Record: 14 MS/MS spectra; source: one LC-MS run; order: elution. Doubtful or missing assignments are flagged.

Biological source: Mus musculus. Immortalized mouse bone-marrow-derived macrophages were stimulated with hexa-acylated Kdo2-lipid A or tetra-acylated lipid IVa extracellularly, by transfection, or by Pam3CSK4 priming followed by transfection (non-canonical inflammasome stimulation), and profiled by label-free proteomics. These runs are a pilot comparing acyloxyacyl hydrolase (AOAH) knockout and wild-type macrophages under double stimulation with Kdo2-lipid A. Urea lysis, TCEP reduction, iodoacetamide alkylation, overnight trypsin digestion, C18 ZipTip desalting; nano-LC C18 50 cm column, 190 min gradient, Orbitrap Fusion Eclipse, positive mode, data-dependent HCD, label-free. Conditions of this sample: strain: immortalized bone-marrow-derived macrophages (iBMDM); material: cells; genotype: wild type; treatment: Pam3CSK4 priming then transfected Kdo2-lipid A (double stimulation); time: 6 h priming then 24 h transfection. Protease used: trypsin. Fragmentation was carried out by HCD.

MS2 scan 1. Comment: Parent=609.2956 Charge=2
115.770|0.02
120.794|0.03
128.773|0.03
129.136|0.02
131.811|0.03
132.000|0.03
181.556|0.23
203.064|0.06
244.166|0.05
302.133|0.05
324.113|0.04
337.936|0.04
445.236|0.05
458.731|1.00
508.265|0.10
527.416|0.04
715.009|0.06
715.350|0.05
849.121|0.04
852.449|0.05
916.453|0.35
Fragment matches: 244.17 = y2+ +PK, 445.24 = y4+ +SN, 916.45 = y8+, 458.73 = y8++, 508.27 = y9++ +V, 203.06 = b2+ +SD, 302.13 = b3+ +V
Candidate: SDVPVM[Oxidation]QSNPK
Est. probability: 90%
Calculated mass: 1216.5758 Da | Stretches of unproven order: S1-D2, P4-Q7, S8-N9, P10-K11

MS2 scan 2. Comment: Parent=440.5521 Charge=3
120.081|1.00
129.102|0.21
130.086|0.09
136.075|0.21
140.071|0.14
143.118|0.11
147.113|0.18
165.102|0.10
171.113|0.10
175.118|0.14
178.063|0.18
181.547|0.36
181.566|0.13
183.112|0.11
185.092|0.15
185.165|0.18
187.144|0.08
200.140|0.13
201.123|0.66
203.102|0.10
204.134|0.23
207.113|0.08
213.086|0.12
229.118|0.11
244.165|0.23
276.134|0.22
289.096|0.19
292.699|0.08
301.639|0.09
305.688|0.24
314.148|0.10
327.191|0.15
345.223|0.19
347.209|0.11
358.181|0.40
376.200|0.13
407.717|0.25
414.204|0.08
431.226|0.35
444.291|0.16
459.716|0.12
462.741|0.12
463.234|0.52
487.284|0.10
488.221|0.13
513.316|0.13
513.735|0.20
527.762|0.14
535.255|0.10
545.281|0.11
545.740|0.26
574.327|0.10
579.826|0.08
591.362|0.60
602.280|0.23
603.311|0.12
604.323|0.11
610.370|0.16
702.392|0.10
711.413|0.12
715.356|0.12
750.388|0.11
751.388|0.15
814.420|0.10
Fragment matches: 147.11 = y1+ +K, 204.13 = y2+ +G, 488.22 = y4+ +M[Oxidation]H, 602.28 = y5+ +N, 301.64 = y5++, 715.36 = y6+ +L, 358.18 = y6++, 814.42 = y7+ +V, 407.72 = y7++, 545.28 = y9++ +FQ, 129.10 = y1-H2O+, 130.09 = y1-NH3+, 463.23 = y8-NH3++, 213.09 = b2-H2O+, 203.10 = a2+, 120.08 = imm F
Candidate: ETFQVLNM[Oxidation]HGK
Est. probability: 99%
Calculated mass: 1318.6340 Da | Stretches of unproven order: E1-T2, F3-Q4, M8-H9

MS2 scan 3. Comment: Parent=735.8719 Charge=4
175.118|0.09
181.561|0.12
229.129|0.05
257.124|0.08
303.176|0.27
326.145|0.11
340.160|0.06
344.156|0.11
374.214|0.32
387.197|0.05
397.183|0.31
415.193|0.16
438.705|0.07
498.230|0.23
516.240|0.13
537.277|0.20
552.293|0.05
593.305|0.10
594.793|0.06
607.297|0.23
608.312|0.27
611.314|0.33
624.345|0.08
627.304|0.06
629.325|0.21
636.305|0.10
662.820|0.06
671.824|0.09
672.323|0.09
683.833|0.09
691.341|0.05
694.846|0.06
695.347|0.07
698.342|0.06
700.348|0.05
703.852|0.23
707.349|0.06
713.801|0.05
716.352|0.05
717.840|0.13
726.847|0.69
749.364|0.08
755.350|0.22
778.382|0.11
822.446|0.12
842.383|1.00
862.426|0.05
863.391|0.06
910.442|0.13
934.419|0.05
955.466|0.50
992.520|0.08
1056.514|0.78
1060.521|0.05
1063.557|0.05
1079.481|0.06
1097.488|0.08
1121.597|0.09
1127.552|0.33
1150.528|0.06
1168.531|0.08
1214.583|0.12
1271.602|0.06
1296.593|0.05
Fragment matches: 438.71 = y8++, 594.79 = y11++ +PSK, 749.36 = y14++ +PPD, 910.44 = y17++ +PPQ, 607.30 = y17+++, 624.35 = b6+, 822.45 = b8+ +PT, 1121.60 = b11+ +PTT, 552.29 = b11-H2O++
Candidate: RPTTPAPTPTTPPQPPDPSKPPPGPM[Oxidation]QH
Est. probability: 60%
Likely co-fragmented peptide: AGAGSATLSM[Oxidation]AYAGAR, charge 2, m/z 735.85; its peaks: 175.12 = y1+, 257.12 = b4+, 303.18 = y3+, 344.16 = b5+, 374.21 = y4+, 415.19 = b6+, 516.24 = b7+, 537.28 = y5+, 608.31 = y6+, 629.33 = b8+, 716.35 = b9+, 755.35 = y7+, 842.38 = y8+, 863.39 = b10+, 955.47 = y9+, 1056.51 = y10+, 1097.49 = b12+, 1127.55 = y11+, 1168.53 = b13+, 1214.58 = y12+, 1271.60 = y13+, 1296.59 = b15+

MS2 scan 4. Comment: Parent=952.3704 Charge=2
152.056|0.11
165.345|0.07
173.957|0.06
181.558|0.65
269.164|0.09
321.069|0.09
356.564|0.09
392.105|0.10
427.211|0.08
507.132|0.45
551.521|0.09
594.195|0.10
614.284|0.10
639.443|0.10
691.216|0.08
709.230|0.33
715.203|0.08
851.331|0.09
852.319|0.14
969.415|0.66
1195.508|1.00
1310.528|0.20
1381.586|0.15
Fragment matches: 269.16 = y2+ +HL, 614.28 = y5+ +SEE, 969.42 = y8+ +PEE, 1195.51 = y10+ +PE, 1310.53 = y11+ +D, 1381.59 = y12+ +A, 851.33 = y14++ +C[Carbamidomethyl]C[Carbamidomethyl], 594.20 = b5+, 709.23 = b6+ +D, 691.22 = b6-H2O+, 321.07 = int(C[Carbamidomethyl]C[Carbamidomethyl]), 392.11 = int(C[Carbamidomethyl]C[Carbamidomethyl]A), 507.13 = int(C[Carbamidomethyl]C[Carbamidomethyl]AD)
Candidate: TTC[Carbamidomethyl]C[Carbamidomethyl]ADPEPEESEEHL
Est. probability: 90%
Calculated mass: 1902.7248 Da | Stretches of unproven order: P7-E8, P9-E11, S12-E14, H15-L16

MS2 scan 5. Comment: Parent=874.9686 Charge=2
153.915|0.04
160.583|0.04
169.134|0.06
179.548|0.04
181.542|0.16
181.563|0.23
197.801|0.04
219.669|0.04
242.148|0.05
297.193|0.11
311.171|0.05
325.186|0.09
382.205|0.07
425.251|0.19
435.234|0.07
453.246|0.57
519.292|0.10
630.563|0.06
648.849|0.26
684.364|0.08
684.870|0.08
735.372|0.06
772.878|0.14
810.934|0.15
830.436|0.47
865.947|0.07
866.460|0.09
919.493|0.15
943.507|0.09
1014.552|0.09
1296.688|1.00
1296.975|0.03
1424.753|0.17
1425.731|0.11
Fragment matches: 519.29 = y5+, 830.44 = y8+ +PVD, 943.51 = y9+ +L, 1014.55 = y10+ +A, 1296.69 = y13+ +PGQ, 648.85 = y13++, 684.36 = y14++ +A, 1424.75 = y15+ +G, 810.93 = y17++ +PV, 325.19 = b4+, 382.21 = b5+ +G, 453.25 = b6+ +A, 735.37 = b9+ +PGQ, 919.49 = b11+ +AL, 435.23 = b6-H2O+, 297.19 = a4+, 425.25 = a6+, 865.95 = precursor-H2O++, 866.46 = precursor-NH3++, 311.17 = int(GPVG), 684.87 = y14++ isotope
Candidate: AGPVGAPGQALPVDSGSIR
Est. probability: 90%
Calculated mass: 1747.9217 Da | Stretches of unproven order: A1-G2, P3-V4, P7-Q9, P12-D14, S15-R19

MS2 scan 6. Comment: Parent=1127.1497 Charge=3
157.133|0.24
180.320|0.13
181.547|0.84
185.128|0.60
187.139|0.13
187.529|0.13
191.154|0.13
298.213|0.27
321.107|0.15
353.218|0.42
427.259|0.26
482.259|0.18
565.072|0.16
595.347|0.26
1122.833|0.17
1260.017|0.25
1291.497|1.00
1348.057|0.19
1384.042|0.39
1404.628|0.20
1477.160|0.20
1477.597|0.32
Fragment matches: 1404.63 = y13+, 1291.50 = y23++, 1384.04 = y25++ +GQ, 185.13 = b2+ +IA, 298.21 = b3+ +L, 427.26 = b4+ +E, 595.35 = b6-H2O+, 157.13 = a2+
Candidate: IALESVGQPEEQM[Oxidation]ESGNC[Carbamidomethyl]SGGDDDWTHLSSK
Est. probability: 60%

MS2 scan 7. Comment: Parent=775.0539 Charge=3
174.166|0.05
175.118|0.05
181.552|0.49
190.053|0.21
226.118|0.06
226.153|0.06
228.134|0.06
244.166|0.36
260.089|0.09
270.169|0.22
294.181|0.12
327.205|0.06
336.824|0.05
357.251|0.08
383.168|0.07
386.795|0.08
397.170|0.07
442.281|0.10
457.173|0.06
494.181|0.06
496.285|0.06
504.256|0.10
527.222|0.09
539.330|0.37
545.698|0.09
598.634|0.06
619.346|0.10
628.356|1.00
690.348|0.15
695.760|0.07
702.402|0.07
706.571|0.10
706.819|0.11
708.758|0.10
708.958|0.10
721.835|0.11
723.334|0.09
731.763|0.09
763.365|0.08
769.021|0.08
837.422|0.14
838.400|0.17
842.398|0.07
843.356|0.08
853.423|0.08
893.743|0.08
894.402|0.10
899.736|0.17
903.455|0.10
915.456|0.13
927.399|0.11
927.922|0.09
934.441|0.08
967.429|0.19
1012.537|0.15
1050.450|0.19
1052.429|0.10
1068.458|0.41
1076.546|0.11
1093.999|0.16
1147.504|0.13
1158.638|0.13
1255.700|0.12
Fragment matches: 244.17 = y2+ +PK, 357.25 = y3+ +I, 1158.64 = y10+, 1255.70 = y11+ +P, 628.36 = y11++, 226.12 = b2+ +QP, 1068.46 = b10+, 226.15 = y2-H2O+, 619.35 = y11-H2O++, 1050.45 = b10-H2O+, 1147.50 = b11-H2O+, 397.17 = int(PPDS)
Candidate: QPPPDSSEETPPTTQNFIIPK
Est. probability: 90%
Calculated mass: 2322.1380 Da | Stretches of unproven order: Q1-P2, P3-T10, P12-I18, P20-K21

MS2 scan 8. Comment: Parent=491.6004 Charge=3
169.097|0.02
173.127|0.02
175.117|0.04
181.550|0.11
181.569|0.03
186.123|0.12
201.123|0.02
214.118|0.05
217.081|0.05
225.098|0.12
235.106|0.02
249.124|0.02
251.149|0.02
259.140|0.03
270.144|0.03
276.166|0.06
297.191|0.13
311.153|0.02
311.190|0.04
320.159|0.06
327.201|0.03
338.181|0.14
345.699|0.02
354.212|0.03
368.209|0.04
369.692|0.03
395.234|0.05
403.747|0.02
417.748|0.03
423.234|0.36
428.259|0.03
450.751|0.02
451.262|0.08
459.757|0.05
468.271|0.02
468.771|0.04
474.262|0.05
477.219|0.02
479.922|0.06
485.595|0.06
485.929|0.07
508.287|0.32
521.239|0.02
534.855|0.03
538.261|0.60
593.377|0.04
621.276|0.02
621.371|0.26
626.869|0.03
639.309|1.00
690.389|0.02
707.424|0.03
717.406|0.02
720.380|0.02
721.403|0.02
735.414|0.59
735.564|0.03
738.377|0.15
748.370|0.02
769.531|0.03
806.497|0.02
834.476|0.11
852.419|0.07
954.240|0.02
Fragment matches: 175.12 = y1+ +R, 276.17 = y2+ +T, 423.23 = y3+ +F, 735.41 = y7+, 368.21 = y7++, 738.38 = b6+, 369.69 = b6++, 259.14 = y2-NH3+, 717.41 = y7-H2O+, 485.60 = precursor-H2O+++, 320.16 = int(AFT), 485.93 = precursor-H2O+++ isotope
Candidate: [Gln->pyro-Glu]-QELDLRIGAAFTR
Est. probability: 75%

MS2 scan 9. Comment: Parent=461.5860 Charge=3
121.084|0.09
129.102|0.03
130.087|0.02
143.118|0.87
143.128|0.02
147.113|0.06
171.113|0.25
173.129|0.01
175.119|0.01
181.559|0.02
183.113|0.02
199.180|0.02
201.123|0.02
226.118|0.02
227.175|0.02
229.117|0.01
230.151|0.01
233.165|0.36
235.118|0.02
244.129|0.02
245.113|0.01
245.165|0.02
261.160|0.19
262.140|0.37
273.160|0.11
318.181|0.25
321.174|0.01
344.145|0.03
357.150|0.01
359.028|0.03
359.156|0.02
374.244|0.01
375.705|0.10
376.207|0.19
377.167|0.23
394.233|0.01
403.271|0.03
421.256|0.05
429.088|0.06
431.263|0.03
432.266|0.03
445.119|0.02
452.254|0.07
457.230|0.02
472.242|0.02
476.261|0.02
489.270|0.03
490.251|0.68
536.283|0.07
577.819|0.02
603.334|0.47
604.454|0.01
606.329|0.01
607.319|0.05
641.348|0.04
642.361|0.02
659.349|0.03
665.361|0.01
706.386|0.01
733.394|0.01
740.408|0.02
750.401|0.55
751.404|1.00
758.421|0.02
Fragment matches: 175.12 = y1+ +R, 421.26 = y3+ +FV, 536.28 = y4+ +D, 607.32 = y5+ +A, 706.39 = y6+ +V, 577.82 = y10++, 229.12 = b2+ +EV, 452.25 = y8-NH3++, 659.35 = b6-H2O+, 758.42 = b7-H2O+, 201.12 = a2+
Candidate: EVPHLTVADFVR
Est. probability: 90%
Calculated mass: 1381.7354 Da | Stretches of unproven order: E1-V2, P3-T6, F10-V11
Likely co-fragmented peptide: GLFIIDDK, charge 2, m/z 460.76; its peaks: 147.11 = y1+, 171.11 = b2+, 262.14 = y2+, 318.18 = b3+, 377.17 = y3+, 431.26 = b4+, 490.25 = y4+, 603.33 = y5+, 750.40 = y6+

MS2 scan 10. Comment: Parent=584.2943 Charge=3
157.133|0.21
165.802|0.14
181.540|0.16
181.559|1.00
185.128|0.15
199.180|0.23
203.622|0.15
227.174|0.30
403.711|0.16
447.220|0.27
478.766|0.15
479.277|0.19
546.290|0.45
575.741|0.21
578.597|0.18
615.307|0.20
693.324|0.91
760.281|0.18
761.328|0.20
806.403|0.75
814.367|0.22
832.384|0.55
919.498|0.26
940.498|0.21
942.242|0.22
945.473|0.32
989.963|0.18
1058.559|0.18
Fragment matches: 447.22 = y4+, 546.29 = y5+ +V, 693.32 = y6+ +M[Oxidation], 806.40 = y7+ +I, 403.71 = y7++, 919.50 = y8+ +L, 185.13 = b2+ +IA, 832.38 = b9+, 945.47 = b10+ +L, 1058.56 = b11+ +I, 814.37 = b9-H2O+, 157.13 = a2+, 199.18 = int(LI-CO), 227.17 = int(LI)
Candidate: IAEGFGDAALIM[Oxidation]VDNAK
Est. probability: 90%
Calculated mass: 1749.8607 Da | Stretches of unproven order: I1-A2, E3-A9, D14-K17

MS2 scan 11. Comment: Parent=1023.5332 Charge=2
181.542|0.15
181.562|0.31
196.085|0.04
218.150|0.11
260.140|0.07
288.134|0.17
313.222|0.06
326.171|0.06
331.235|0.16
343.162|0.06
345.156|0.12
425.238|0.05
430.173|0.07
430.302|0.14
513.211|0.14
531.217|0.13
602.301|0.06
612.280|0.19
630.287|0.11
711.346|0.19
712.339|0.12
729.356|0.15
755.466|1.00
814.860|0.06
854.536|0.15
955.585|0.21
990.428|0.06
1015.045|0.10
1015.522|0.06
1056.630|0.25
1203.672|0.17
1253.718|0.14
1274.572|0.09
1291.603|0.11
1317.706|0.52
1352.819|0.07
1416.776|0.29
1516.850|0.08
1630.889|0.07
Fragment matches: 218.15 = y2+ +AK, 331.24 = y3+ +L, 430.30 = y4+ +V, 755.47 = y7+ +PEV, 854.54 = y8+ +V, 955.59 = y9+ +T, 1056.63 = y10+ +T, 1203.67 = y11+ +M[Oxidation], 1317.71 = y12+ +N, 1416.78 = y13+ +V, 1630.89 = y15+ +DV, 288.13 = b2+ +TW, 345.16 = b3+ +G, 531.22 = b5+ +AD, 630.29 = b6+ +V, 729.36 = b7+ +V, 990.43 = b9+ +NM[Oxidation], 1291.60 = b12+ +TTV, 313.22 = y3-H2O+, 1253.72 = y12-CH4SO+, 513.21 = b5-H2O+, 612.28 = b6-H2O+, 711.35 = b7-H2O+, 1274.57 = b12-NH3+, 260.14 = a2+, 326.17 = int(VPE), 343.16 = int(GADV), 425.24 = int(VPEV), 430.17 = int(WGAD)
Candidate: TWGADVVNM[Oxidation]TTVPEVVLAK
Est. probability: 99%
Calculated mass: 2045.0503 Da | Stretches of unproven order: T1-W2, P13-V15, A18-K19

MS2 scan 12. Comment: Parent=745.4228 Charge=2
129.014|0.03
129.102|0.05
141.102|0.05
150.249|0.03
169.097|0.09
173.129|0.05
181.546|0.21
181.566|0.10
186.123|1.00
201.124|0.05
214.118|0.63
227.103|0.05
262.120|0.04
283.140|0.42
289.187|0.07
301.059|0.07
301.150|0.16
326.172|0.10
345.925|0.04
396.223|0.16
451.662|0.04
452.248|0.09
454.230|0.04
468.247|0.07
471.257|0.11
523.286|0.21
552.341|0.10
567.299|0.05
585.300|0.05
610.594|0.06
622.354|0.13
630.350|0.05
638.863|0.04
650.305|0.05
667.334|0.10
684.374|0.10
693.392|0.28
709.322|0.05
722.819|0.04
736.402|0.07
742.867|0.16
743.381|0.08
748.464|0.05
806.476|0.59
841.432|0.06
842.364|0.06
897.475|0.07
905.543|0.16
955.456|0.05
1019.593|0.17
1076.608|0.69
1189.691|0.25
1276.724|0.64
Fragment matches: 289.19 = y3+ +AAK, 452.25 = y4+ +Y, 523.29 = y5+ +A, 622.35 = y6+ +V, 693.39 = y7+ +A, 806.48 = y8+ +L, 905.54 = y9+ +V, 1019.59 = y10+ +N, 1076.61 = y11+ +G, 1189.69 = y12+ +L, 1276.72 = y13+ +S, 638.86 = y13++, 214.12 = b2+ +NV, 301.15 = b3+ +S, 471.26 = b5+ +LG, 585.30 = b6+ +N, 129.10 = y1-H2O+, 201.12 = y2-NH3+, 630.35 = y13-NH3++, 283.14 = b3-H2O+, 396.22 = b4-H2O+, 454.23 = b5-NH3+, 667.33 = b7-NH3+, 186.12 = a2+
Candidate: NVSLGNVLAVAYAAK
Est. probability: 99%
Calculated mass: 1488.8300 Da | Stretches of unproven order: N1-V2, A13-K15

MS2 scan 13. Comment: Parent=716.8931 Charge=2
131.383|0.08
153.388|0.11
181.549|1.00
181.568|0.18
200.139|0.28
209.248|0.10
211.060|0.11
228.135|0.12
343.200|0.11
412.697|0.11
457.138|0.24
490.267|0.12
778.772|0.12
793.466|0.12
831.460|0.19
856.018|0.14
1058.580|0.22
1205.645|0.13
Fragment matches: 490.27 = y4+, 831.46 = y7+ +EVL, 1058.58 = y9+ +NL, 1205.65 = y10+ +F, 228.14 = b2+ +NL, 343.20 = y6-NH3++, 200.14 = a2+
Candidate: NLFNLEVLDISR
Est. probability: 90%
Calculated mass: 1431.7722 Da | Stretches of unproven order: N1-L2, N4-L5, E6-L8, D9-R12

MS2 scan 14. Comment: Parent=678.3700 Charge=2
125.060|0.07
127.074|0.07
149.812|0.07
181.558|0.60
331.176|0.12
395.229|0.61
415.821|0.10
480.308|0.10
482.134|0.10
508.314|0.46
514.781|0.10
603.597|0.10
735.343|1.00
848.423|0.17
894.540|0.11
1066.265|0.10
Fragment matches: 735.34 = y6+, 848.42 = y7+ +I, 395.23 = b4+, 508.31 = b5+ +L
Candidate: [Gln->pyro-Glu]-QLVALIPYGDQR
Est. probability: 90%
Calculated mass: 1354.7245 Da | Stretches of unproven order: Q1-A4, P7-R12